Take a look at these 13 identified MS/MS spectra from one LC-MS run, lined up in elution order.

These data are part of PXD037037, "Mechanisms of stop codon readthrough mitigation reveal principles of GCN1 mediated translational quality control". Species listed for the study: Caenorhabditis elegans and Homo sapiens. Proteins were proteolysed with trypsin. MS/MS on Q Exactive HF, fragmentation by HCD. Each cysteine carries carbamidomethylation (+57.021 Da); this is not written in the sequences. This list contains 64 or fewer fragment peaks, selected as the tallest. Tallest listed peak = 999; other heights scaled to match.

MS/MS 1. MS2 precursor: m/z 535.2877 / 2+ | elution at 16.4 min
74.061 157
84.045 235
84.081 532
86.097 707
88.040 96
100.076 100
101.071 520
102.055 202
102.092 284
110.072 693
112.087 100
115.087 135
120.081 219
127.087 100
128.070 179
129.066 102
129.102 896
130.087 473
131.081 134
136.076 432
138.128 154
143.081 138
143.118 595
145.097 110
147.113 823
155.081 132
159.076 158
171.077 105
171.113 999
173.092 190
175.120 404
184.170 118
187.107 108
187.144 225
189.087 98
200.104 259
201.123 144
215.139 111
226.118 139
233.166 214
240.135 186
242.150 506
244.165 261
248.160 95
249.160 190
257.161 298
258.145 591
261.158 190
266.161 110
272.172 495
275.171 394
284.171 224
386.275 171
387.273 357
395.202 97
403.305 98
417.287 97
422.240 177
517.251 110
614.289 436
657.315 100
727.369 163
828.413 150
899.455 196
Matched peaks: [(74.061, "Imm-T"), (84.045, "Imm-Q-NH3"), (84.081, "Imm-K-NH3"), (86.097, "Imm-L/I"), (88.040, "Imm-D"), (101.071, "Imm-Q"), (110.072, "Imm-H"), (129.102, "y1-H2O"), (130.087, "y1-NH3"), (143.118, "a2"), (147.113, "y1"), (171.113, "b2"), (242.150, "b3"), (266.161, "y2-H2O"), (284.171, "y2"), (395.202, "y3-NH3"), (614.289, "y5"), (727.369, "y6"), (828.413, "y7"), (899.455, "y8")]
Peptide candidates:
1. VAATISDQHK: 99%

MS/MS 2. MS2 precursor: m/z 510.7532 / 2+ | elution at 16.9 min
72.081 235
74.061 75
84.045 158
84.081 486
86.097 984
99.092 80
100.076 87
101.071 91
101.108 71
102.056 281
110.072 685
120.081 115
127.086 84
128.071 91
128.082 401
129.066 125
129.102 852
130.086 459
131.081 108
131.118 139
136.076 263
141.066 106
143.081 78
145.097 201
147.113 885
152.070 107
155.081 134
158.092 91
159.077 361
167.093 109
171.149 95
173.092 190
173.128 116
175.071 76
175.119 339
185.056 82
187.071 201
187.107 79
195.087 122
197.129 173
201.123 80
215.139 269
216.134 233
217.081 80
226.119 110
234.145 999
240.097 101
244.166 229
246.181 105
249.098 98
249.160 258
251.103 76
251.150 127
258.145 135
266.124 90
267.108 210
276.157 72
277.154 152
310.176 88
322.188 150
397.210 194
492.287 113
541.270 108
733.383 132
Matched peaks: [(74.061, "Imm-T"), (84.045, "Imm-E-H2O"), (86.097, "Imm-L/I"), (101.071, "Imm-Q"), (102.056, "Imm-E"), (131.081, "a2"), (141.066, "b2-H2O"), (158.092, "y1-NH3"), (159.077, "b2"), (175.119, "y1"), (733.383, "y6")]
Peptide candidates:
1. ASESQETLR: 90%

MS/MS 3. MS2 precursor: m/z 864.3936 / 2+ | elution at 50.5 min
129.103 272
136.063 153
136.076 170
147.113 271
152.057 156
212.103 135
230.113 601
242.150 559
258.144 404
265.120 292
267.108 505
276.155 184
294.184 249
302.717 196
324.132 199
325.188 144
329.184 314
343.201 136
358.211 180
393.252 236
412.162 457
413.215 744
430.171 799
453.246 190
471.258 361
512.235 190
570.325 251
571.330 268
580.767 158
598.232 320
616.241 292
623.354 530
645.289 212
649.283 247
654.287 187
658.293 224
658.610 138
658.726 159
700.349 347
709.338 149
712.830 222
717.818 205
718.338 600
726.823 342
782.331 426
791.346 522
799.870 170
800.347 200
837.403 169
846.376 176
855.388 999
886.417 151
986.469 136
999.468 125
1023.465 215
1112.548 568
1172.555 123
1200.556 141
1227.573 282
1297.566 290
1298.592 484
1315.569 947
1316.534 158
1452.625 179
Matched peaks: [(129.103, "y1-H2O"), (136.076, "Imm-Y"), (147.113, "y1"), (258.144, "y2-H2O"), (265.120, "a2"), (267.108, "int HE"), (276.155, "y2"), (324.132, "int HAD"), (412.162, "b3-H2O"), (413.215, "y3"), (430.171, "b3"), (598.232, "b5-H2O"), (616.241, "b5"), (649.283, "b10-H2O++"), (658.293, "b10++"), (709.338, "y11-H2O++"), (717.818, "b11-H2O++"), (718.338, "y11++"), (726.823, "b11++"), (782.331, "b12-H2O++"), (791.346, "b12++"), (799.870, "y12++"), (855.388, "prec-H2O++"), (999.468, "y7"), (1112.548, "y8"), (1172.555, "a9"), (1200.556, "b9"), (1227.573, "y9"), (1297.566, "b10-H2O"), (1298.592, "y10"), (1315.569, "b10"), (1452.625, "b11")]
Peptide candidates:
1. EYHADIREWDHEK: 99%

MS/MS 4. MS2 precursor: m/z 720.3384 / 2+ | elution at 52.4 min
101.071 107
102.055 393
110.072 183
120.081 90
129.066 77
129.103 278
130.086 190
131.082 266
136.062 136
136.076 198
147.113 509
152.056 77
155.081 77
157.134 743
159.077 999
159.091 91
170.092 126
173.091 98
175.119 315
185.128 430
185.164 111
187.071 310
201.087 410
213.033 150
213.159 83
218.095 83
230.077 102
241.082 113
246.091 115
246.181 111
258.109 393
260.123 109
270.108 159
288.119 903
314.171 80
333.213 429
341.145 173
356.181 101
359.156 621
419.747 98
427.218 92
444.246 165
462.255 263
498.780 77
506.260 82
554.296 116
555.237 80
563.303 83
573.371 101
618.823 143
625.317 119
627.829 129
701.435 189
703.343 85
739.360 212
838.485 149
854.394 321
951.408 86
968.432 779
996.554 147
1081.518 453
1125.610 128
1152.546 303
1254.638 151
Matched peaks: [(102.055, "Imm-E"), (129.103, "y1-H2O"), (130.086, "y1-NH3"), (131.082, "a2"), (136.076, "Imm-Y"), (147.113, "y1"), (157.134, "int AL-CO"), (159.077, "b2"), (173.091, "int EA-CO"), (185.128, "int AL"), (187.071, "int GE"), (201.087, "int EA"), (230.077, "int ND"), (246.181, "y2"), (258.109, "int GEA"), (260.123, "a3"), (270.108, "b3-H2O"), (288.119, "b3"), (314.171, "int EAL"), (333.213, "y3"), (341.145, "b4-H2O"), (359.156, "b4"), (444.246, "y4-H2O"), (462.255, "y4"), (625.317, "y5"), (739.360, "y6"), (854.394, "y7"), (951.408, "y8-NH3"), (968.432, "y8"), (1081.518, "y9"), (1152.546, "y10")]
Peptide candidates:
1. TGEALNDNYESVK: 99%

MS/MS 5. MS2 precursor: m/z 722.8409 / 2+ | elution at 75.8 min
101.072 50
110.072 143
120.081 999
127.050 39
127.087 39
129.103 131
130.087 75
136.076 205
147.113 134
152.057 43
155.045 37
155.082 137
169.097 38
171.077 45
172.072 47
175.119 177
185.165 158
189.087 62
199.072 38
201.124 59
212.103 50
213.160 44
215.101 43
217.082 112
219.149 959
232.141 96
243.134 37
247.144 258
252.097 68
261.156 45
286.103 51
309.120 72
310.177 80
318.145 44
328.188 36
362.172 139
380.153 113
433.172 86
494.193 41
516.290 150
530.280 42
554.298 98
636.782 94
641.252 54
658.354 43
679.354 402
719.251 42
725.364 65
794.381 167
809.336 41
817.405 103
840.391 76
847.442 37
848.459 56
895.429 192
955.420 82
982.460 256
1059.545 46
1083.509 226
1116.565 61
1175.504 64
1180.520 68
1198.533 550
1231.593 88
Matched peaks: [(120.081, "Imm-F"), (136.076, "Imm-Y"), (171.077, "int TS-H2O"), (172.072, "int GN"), (175.119, "y1"), (189.087, "int TS"), (199.072, "int DT-H2O"), (215.101, "int VD"), (217.082, "int DT"), (219.149, "a2"), (232.141, "y2"), (247.144, "b2"), (362.172, "b3"), (516.290, "y5"), (679.354, "y6"), (794.381, "y7"), (895.429, "y8"), (982.460, "y9"), (1083.509, "y10"), (1180.520, "y11-H2O"), (1198.533, "y11")]
Peptide candidates:
1. FVDTSTDYGNIGR: 99%

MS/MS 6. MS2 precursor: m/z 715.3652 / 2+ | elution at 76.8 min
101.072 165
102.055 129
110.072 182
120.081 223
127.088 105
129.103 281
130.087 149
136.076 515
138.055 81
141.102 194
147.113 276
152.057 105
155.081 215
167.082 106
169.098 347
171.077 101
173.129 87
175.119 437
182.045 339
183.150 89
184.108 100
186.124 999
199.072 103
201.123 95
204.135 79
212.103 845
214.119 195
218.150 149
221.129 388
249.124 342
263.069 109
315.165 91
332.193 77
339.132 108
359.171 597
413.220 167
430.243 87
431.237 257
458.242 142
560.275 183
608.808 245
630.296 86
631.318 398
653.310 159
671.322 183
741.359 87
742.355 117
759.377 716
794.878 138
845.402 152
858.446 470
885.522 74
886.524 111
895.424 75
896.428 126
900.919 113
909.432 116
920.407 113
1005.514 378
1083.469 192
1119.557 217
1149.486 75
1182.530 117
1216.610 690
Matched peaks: [(101.072, "Imm-Q"), (102.055, "Imm-E"), (120.081, "Imm-F"), (175.119, "y1"), (186.124, "a2"), (214.119, "b2"), (359.171, "int PNF"), (431.237, "y4"), (458.242, "int VPNF"), (560.275, "y5"), (608.808, "y11++"), (631.318, "y6"), (741.359, "y7-H2O"), (742.355, "y7-NH3"), (759.377, "y7"), (858.446, "y8"), (1005.514, "y9"), (1119.557, "y10"), (1216.610, "y11")]
Peptide candidates:
1. NVPNFVQAEGQAR: 99%

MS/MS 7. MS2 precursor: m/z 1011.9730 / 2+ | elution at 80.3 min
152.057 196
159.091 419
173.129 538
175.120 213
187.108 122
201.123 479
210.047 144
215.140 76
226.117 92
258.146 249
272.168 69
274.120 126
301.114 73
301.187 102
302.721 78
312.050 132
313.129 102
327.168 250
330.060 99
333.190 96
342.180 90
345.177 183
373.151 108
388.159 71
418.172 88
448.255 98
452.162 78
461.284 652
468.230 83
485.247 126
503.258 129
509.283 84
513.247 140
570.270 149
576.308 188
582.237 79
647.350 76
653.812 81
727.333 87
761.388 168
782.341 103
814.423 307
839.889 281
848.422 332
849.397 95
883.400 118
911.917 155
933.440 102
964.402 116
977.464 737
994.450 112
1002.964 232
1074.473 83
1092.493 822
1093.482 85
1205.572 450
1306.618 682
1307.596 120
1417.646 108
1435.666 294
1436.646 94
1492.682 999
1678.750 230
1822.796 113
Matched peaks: [(159.091, "Imm-W"), (173.129, "a2"), (201.123, "b2"), (215.140, "int TI"), (258.146, "b3"), (274.120, "int SW"), (301.114, "int NAD"), (327.168, "b4-H2O"), (345.177, "b4"), (373.151, "int WGE"), (388.159, "int GSWG"), (461.284, "y4"), (513.247, "b5-H2O"), (570.270, "b6-H2O"), (576.308, "y5"), (647.350, "y6"), (653.812, "y12++"), (761.388, "y7"), (839.889, "y15++"), (848.422, "y8"), (883.400, "y16++"), (911.917, "y17++"), (977.464, "y9"), (1002.964, "prec-H2O++"), (1074.473, "y10-H2O"), (1092.493, "y10"), (1205.572, "y11"), (1306.618, "y12"), (1417.646, "y13-H2O"), (1435.666, "y13"), (1492.682, "y14"), (1678.750, "y15"), (1822.796, "y17")]
Peptide candidates:
1. SLGSWGETIDESNADSARK: 99%

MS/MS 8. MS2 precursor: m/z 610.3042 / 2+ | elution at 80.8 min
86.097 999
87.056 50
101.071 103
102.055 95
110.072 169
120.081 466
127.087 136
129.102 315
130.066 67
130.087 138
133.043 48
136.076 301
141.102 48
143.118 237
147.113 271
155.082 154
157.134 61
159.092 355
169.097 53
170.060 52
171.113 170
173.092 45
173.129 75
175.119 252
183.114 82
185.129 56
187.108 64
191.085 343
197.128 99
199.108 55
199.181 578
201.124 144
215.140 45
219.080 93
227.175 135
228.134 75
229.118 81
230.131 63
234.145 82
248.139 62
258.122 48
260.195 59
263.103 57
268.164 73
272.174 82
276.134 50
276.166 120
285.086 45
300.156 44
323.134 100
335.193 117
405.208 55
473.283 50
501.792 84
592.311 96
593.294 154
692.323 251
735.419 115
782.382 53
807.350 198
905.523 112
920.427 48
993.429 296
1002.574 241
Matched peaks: [(86.097, "Imm-L/I"), (102.055, "Imm-E"), (159.092, "Imm-W"), (175.119, "y1"), (199.181, "a2"), (227.175, "b2"), (276.166, "y2"), (405.208, "y3"), (692.323, "y6"), (807.350, "y7"), (993.429, "y8")]
Peptide candidates:
1. LIWDGTEETR: 99%

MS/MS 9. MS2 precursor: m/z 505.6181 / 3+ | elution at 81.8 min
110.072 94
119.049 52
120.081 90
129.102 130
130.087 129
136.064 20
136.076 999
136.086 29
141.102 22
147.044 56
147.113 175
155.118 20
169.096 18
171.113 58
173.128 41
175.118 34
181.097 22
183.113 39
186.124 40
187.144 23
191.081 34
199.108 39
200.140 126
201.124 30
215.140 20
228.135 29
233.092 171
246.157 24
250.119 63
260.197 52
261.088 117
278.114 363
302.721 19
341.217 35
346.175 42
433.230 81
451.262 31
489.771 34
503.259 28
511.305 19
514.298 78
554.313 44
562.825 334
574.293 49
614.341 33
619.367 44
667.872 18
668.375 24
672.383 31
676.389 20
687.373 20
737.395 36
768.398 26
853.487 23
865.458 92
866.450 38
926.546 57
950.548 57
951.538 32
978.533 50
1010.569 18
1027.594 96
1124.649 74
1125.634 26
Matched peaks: [(129.102, "y1-H2O"), (130.087, "y1-NH3"), (136.076, "Imm-Y"), (147.113, "y1"), (171.113, "int PT-CO"), (181.097, "int PT-H2O"), (199.108, "int PT"), (200.140, "int NL-CO"), (228.135, "int NL"), (250.119, "a2"), (260.197, "y2"), (261.088, "b2-NH3"), (278.114, "b2"), (451.262, "y12+++"), (514.298, "y9++"), (554.313, "y10-NH3++"), (562.825, "y10++"), (619.367, "y11++"), (667.872, "y12-NH3++"), (668.375, "y12-NH3++ isotope"), (676.389, "y12++"), (926.546, "y8"), (1010.569, "y9-NH3"), (1027.594, "y9"), (1124.649, "y10")]
Peptide candidates:
1. YNLPTGVRPEQIK: 99%

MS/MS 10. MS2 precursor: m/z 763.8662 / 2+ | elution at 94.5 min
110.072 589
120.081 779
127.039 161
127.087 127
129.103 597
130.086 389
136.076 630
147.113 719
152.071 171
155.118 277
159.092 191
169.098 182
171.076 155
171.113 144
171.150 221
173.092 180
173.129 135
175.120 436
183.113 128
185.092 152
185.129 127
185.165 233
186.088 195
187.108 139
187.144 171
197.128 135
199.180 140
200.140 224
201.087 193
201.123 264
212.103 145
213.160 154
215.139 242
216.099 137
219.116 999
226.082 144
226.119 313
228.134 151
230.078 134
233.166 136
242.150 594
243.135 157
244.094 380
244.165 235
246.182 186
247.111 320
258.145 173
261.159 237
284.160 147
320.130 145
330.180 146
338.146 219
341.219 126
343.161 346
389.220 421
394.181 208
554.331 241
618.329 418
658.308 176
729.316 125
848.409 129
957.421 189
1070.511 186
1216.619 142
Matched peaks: [(120.081, "Imm-F"), (129.103, "y1-H2O"), (130.086, "y1-NH3"), (147.113, "y1"), (183.113, "b2-CH4SO"), (219.116, "a2"), (246.182, "y2"), (247.111, "b2"), (330.180, "b3-CH4SO"), (394.181, "b3"), (554.331, "y5-CH4SO"), (618.329, "y5"), (1216.619, "y11-CH4SO")]
Peptide candidates:
1. M(ox)VFGDLTEPM(ox)QVK: 99%

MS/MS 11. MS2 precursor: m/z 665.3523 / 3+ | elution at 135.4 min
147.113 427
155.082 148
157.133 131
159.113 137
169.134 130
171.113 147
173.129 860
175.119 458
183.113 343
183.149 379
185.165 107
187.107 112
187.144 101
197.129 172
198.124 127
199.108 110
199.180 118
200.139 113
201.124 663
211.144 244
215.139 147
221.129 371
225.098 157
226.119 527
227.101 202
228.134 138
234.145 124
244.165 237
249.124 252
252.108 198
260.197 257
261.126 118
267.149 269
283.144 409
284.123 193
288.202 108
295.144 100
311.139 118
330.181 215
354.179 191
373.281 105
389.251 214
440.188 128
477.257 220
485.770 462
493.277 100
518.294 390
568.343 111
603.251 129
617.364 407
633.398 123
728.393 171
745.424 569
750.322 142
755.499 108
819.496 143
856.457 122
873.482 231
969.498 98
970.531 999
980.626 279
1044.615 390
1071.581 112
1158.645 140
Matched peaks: [(147.113, "y1"), (173.129, "a2"), (183.113, "b2-H2O"), (187.144, "y3++"), (201.124, "b2"), (260.197, "y2"), (330.181, "b3-H2O"), (373.281, "y3"), (440.188, "int TSHN"), (633.398, "y5"), (755.499, "y7-CH4SO"), (819.496, "y7"), (1044.615, "y9"), (1158.645, "y10")]
Peptide candidates:
1. VTFYTSHNPQSVLM(ox)ILK: 99%

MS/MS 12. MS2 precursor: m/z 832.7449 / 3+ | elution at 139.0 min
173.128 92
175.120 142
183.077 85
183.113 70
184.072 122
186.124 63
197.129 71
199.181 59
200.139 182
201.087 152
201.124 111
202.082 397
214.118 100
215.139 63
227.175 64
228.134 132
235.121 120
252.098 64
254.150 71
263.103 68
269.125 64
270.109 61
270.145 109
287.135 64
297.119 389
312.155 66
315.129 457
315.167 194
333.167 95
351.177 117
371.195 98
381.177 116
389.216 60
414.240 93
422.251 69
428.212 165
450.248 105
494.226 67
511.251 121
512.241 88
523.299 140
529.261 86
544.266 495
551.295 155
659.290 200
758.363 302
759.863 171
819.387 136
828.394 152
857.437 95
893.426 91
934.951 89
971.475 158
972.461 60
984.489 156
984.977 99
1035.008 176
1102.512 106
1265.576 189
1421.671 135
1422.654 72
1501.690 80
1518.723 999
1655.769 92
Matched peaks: [(173.128, "int TV-CO"), (175.120, "y1"), (183.077, "b2-H2O"), (183.113, "int TV-H2O"), (184.072, "int SN-H2O"), (186.124, "int VN-CO"), (197.129, "int LT-H2O"), (200.139, "int NL-CO"), (201.087, "b2"), (201.124, "int TV"), (202.082, "int SN"), (214.118, "int VN"), (215.139, "int LT"), (228.134, "int NL"), (235.121, "int HP"), (254.150, "int PGV"), (287.135, "a3"), (297.119, "b3-H2O"), (315.129, "b3"), (315.167, "int SNL"), (351.177, "int NVH"), (428.212, "b4"), (450.248, "int VNVH"), (511.251, "b5-H2O"), (512.241, "b5-NH3"), (529.261, "b5"), (544.266, "y4"), (659.290, "y5"), (758.363, "y6"), (759.863, "y13++"), (819.387, "y14-H2O++"), (828.394, "y14++"), (857.437, "y7"), (934.951, "y16++"), (971.475, "y8"), (984.489, "y17++"), (1035.008, "y18++"), (1102.512, "y9"), (1265.576, "y10"), (1421.671, "y12"), (1501.690, "y13-NH3"), (1518.723, "y13"), (1655.769, "y14")]
Peptide candidates:
1. (ac)-ASNLTVNVHPGVYMNVVDTHMR: 99%

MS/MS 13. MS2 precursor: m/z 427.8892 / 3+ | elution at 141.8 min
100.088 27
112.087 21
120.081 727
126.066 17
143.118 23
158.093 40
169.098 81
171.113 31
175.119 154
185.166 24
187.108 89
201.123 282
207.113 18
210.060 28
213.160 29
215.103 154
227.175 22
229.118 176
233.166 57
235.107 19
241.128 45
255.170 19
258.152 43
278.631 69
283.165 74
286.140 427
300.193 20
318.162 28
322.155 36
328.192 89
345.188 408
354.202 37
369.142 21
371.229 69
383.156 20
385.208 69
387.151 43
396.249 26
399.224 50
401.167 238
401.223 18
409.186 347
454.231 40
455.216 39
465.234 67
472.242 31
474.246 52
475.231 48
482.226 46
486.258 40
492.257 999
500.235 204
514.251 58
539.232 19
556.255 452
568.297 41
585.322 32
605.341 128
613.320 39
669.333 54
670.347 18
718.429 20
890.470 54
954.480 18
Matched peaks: [(112.087, "Imm-R-NH3"), (120.081, "Imm-F"), (158.093, "y1-NH3"), (175.119, "y1"), (187.108, "a2"), (215.103, "b2"), (278.631, "y4++"), (286.140, "int DIG"), (300.193, "a3"), (322.155, "y2"), (345.188, "y3-CH4SO"), (385.208, "b4"), (399.224, "int IGDI"), (401.167, "int DIGD"), (409.186, "y3"), (472.242, "a5"), (482.226, "b5-H2O"), (492.257, "y4-CH4SO"), (500.235, "b5"), (539.232, "y4-NH3"), (556.255, "y4"), (585.322, "a6"), (605.341, "y5-CH4SO"), (613.320, "b6"), (669.333, "y5"), (718.429, "y6-CH4SO"), (890.470, "y8-CH4SO"), (954.480, "y8")]
Peptide candidates:
1. VDIGDILFSM(ox)R: 99%